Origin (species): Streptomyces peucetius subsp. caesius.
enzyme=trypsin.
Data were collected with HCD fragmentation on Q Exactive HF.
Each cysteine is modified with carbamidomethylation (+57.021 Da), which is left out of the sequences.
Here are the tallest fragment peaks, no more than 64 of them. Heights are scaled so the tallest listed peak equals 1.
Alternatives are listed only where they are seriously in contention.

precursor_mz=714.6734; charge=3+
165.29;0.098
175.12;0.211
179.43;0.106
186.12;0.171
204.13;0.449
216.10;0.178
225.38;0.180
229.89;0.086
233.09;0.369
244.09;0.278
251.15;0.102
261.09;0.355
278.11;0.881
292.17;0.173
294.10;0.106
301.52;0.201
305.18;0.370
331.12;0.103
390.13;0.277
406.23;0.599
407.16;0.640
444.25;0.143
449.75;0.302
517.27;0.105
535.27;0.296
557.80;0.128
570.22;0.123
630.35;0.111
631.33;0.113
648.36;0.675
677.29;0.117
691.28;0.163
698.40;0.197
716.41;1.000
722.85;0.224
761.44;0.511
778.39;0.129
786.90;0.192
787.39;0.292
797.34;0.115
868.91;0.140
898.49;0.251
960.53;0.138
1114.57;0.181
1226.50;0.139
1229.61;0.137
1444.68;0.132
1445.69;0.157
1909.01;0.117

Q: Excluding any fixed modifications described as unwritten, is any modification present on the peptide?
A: No, there is none to report.

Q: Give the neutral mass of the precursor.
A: The expression (m/z − 1.00728) × 3 evaluates to 2140.998 Da.

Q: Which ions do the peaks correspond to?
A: y2+ +GK = 204.13, y3+ +T = 305.18, y4+ +T = 406.23, y5+ +E = 535.27, y6+ +L = 648.36, y7+ +L = 761.44, y8+ +H = 898.49, y8++ = 449.75, y10+ +SE = 1114.57, y10++ = 557.80, y11+ +D = 1229.61, y13+ +SQ = 1444.68, y13++ = 722.85, y14++ +K = 786.90, b2+ +YN = 278.11, b3+ +E = 407.16, b4+ +Y = 570.22, b11++ = 691.28, y2-H2O+ = 186.12, y5-H2O+ = 517.27, y6-H2O+ = 630.35, y6-NH3+ = 631.33, y14-NH3++ = 778.39, b2-NH3+ = 261.09, b3-NH3+ = 390.13, b10-H2O+ = 1226.50, int. SQ = 216.10, int. NE = 244.09, int. HL = 251.15, int. YK = 292.17, int. SQD = 331.12, y14++ M+1 = 787.39, y13+ M+1 = 1445.69

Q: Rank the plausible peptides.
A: YNEYKSQDSEHLLETTGK
Confidence in the match: very high
Not ruled out: n/a